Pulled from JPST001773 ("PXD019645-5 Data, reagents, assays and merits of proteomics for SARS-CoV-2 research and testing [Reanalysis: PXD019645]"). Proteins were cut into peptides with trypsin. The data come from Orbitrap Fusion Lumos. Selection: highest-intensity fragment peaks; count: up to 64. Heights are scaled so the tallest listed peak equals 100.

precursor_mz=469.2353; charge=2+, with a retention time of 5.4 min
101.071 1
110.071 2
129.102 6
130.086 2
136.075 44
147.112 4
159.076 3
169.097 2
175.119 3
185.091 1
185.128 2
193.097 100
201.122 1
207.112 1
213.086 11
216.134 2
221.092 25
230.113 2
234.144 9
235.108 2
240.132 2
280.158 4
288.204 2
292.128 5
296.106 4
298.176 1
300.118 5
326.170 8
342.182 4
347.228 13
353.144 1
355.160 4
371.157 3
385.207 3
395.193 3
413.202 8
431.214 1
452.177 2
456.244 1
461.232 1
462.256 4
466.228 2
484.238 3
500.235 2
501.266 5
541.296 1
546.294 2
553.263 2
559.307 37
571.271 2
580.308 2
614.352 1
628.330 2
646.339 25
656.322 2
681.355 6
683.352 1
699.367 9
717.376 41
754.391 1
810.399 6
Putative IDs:
  GYASPDLSK (0.99)
Mods: none
Elemental formula: C41H64N10O15
Monoisotopic mass: 936.4553 Da
Explained intensity: 83%
Backbone bonds with an ion: 7 of 8
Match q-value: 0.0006
Precursor neutral mass: 936.456 Da
Residues the ladder does not order: G1-Y2
Peaks accounted for:
129.102 y1-H2O
130.086 y1-NH3
136.075 immonium Y
147.112 y1
159.076 AS internal
185.091 SP internal
193.097 a2
201.122 LS internal
207.112 YA-CO internal
213.086 PD internal
216.134 y2-H2O
221.092 b2
234.144 y2
235.108 YA internal
280.158 y5++
292.128 b3
300.118 SPD internal
326.170 PDL internal
347.228 y3
371.157 ASPD internal
413.202 SPDL internal
462.256 y4
541.296 y5-H2O
559.307 y5
628.330 y6-H2O
646.339 y6
699.367 y7-H2O
717.376 y7